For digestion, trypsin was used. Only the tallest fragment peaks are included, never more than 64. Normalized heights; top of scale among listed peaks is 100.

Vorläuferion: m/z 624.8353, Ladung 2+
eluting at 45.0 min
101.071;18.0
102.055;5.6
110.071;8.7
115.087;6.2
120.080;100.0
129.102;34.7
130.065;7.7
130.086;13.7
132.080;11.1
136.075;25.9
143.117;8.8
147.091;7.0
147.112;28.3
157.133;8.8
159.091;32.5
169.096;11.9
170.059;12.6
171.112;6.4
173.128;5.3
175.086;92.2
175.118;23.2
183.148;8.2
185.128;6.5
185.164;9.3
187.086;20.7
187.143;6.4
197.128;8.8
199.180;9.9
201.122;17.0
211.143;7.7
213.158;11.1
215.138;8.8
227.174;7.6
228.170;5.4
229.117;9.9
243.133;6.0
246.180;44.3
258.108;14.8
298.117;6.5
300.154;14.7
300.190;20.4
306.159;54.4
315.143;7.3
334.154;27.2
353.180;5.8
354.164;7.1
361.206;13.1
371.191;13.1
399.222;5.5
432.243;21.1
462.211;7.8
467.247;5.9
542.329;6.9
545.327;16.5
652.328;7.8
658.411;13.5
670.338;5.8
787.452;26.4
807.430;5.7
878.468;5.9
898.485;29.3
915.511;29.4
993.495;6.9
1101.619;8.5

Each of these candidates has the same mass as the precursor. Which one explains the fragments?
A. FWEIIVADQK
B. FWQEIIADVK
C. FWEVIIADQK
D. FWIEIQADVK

B = FWQEIIADVK.

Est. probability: 99%
Annotated peaks:
immonium Q	101.071
immonium E	102.055
immonium F	120.080
y1-H2O	129.102
y1-NH3	130.086
y1	147.112
int(IA-CO)	157.133
immonium W	159.091
int(IA)	185.128
int(II-CO)	199.180
int(EI-CO)	215.138
int(II)	227.174
y2-H2O	228.170
int(EI)	243.133
y2	246.180
int(QE)	258.108
int(IAD)	300.154
a2	306.159
int(WQ)	315.143
b2	334.154
int(QEI-H2O)	353.180
y3	361.206
int(QEI)	371.191
int(IADV)	399.222
y4	432.243
b3	462.211
y5	545.327
y6	658.411
y7	787.452
y8-NH3	898.485
y8	915.511